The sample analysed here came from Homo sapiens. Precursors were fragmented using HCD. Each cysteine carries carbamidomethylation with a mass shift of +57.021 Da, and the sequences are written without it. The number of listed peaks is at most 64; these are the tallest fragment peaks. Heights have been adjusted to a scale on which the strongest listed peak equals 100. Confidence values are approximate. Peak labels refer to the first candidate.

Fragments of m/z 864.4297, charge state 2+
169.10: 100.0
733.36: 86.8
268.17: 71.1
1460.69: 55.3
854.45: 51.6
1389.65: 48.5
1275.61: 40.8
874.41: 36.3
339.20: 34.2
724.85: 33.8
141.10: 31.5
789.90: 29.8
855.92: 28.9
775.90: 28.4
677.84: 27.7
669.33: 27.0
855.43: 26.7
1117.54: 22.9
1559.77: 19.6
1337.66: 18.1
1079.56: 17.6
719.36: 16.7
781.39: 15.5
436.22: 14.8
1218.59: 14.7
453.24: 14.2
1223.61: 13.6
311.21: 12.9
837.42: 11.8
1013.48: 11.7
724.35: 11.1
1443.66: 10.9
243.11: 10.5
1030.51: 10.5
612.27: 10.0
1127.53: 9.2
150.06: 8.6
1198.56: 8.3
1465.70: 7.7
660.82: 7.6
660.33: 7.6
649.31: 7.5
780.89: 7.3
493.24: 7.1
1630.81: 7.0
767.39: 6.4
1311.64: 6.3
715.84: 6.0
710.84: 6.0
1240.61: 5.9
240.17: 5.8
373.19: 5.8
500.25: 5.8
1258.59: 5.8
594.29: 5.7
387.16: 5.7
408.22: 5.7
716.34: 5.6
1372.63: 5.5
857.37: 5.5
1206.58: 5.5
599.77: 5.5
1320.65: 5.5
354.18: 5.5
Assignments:
* 150.06 = y1 +M
* 874.41 = y8
* 1030.51 = y9 +R
* 1117.54 = y10 +S
* 1218.59 = y11 +T
* 1275.61 = y12 +G
* 1389.65 = y13 +N
* 1460.69 = y14 +A
* 1559.77 = y15 +V
* 169.10 = b2 +PA
* 268.17 = b3 +V
* 339.20 = b4 +A
* 453.24 = b5 +N
* 854.45 = b9
* 1079.56 = b11 +PQ
* 1223.61 = b13 +GS
* 1337.66 = b14 +N
* 669.33 = b14++
* 733.36 = b15++ +Q
* 789.90 = b16++ +L
* 373.19 = y3-H2O
* 1013.48 = y9-NH3
* 1258.59 = y12-NH3
* 1372.63 = y13-NH3
* 1443.66 = y14-NH3
* 436.22 = b5-NH3
* 493.24 = b6-NH3
* 594.29 = b7-NH3
* 837.42 = b9-NH3
* 1206.58 = b13-NH3
* 660.33 = b14-H2O++
* 660.82 = b14-NH3++
* 724.35 = b15-H2O++
* 724.85 = b15-NH3++
* 780.89 = b16-H2O++
* 781.39 = b16-NH3++
* 141.10 = a2
* 240.17 = a3
* 311.21 = a4
* 855.92 = p-NH3++
* 243.11 = int(NQ)
* 387.16 = int(QGSN)
* 612.27 = int(PQGSNQ)
Rank 1: PAVANGTSRPQGSNQLM (prob. 99%)
Elemental formula: C70H118N24O25S; Share of listed intensity explained: 83%; Protein match: ELL-associated factor 1 (EAF1, Q96JC9); Organism: Homo sapiens; Precursor neutral mass: 1726.845 Da; Residues the ladder does not order: P1-A2, P10-Q11, G12-S13